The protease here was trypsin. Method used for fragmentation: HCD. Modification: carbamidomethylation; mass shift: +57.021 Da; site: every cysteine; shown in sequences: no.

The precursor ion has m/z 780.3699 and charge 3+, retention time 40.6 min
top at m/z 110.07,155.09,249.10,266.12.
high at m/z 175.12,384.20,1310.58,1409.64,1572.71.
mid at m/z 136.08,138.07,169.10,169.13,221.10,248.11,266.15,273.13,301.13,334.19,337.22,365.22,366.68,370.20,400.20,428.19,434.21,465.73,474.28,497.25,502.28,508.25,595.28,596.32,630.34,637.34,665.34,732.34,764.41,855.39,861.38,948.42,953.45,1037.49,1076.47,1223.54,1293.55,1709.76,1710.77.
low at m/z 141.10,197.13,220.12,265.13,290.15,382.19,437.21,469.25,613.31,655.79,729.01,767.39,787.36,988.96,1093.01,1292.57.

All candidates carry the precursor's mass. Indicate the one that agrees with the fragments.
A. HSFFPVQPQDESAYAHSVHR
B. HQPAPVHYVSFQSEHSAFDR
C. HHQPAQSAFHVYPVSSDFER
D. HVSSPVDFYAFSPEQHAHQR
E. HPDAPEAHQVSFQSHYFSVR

Answer: B, HQPAPVHYVSFQSEHSAFDR. Matched fragment ions of the b and y series: 1 for A, 26 for B, 2 for C, 2 for D and 3 for E.

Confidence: 99%
Marked peaks: 175.12 y1; 290.15 y2; 437.21 y3; 508.25 y4; 595.28 y5; 732.34 y6; 366.68 y6++; 861.38 y7; 948.42 y8; 1076.47 y9; 1223.54 y10; 1310.58 y11; 655.79 y11++; 1409.64 y12; 1572.71 y13; 1709.76 y14; 855.39 y14++; 953.45 y16++; 988.96 y17++; 1037.49 y18++; 266.12 b2; 434.21 b4; 630.34 b6; 767.39 b7; 384.20 b7++; 465.73 b8++; 1292.57 y11-H2O; 1293.55 y11-NH3; 1093.01 y19-NH3++; 248.11 b2-H2O; 249.10 b2-NH3; 613.31 b6-NH3; 141.10 int. PA-CO; 169.10 int. PA; 169.13 int. PV-CO; 197.13 int. PV; 266.15 int. PAP; 273.13 int. HY-CO; 301.13 int. HY; 334.19 int. PVH; 365.22 int. PAPV; 400.20 int. VHY; 497.25 int. PVHY; 502.28 int. PAPVH; 665.34 int. PAPVHY; 110.07 imm. H; 136.08 imm. Y; 1710.77 y14 iso1